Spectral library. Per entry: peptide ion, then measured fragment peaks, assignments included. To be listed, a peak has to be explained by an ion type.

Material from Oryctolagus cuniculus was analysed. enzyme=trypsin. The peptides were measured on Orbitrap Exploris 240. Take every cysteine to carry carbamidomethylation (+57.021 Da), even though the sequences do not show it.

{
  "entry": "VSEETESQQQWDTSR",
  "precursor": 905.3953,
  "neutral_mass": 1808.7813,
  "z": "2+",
  "productMz": [159.113, 169.097, 175.119, 187.108, 199.071, 213.088, 217.082, 231.098, 259.092, 262.151, 298.140, 346.126, 363.199, 478.226, 664.305, 792.364, 920.424, 1031.450, 1048.480, 1118.489, 1135.513, 1264.557, 1365.611, 1494.644],
  "abundance": [15.2, 19.8, 35.3, 17.4, 14.4, 16.7, 30.6, 21.6, 15.2, 18.8, 38.2, 22.0, 63.7, 45.7, 61.6, 44.4, 52.2, 13.5, 35.0, 15.9, 100.0, 50.2, 52.3, 23.4],
  "assignment": ["a2+", "b2-H2O+", "y1+", "b2+", "internal SE-H2O", "internal ET-H2O", "internal SE", "internal ET", "internal EE", "y2+", "b3-H2O+", "internal SEE", "y3+", "y4+", "y5+", "y6+", "y7+", "y8-NH3+", "y8+", "y9-NH3+", "y9+", "y10+", "y11+", "y12+"]
}
How sure: 0.99

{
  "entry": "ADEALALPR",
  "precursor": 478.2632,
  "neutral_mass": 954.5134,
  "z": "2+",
  "productMz": [112.087, 158.092, 159.077, 175.119, 187.071, 255.145, 272.172, 298.213, 316.113, 385.257, 456.293, 569.377, 640.414, 769.458],
  "abundance": [14.2, 20.5, 33.5, 100.0, 62.5, 48.8, 43.9, 12.8, 39.7, 28.0, 97.9, 80.4, 61.3, 27.5],
  "assignment": ["immonium R-NH3", "y1-NH3+", "a2+", "y1+", "b2+", "y2-NH3+", "y2+", "internal LAL", "b3+", "y3+", "y4+", "y5+", "y6+", "y7+"]
}
How sure: 0.99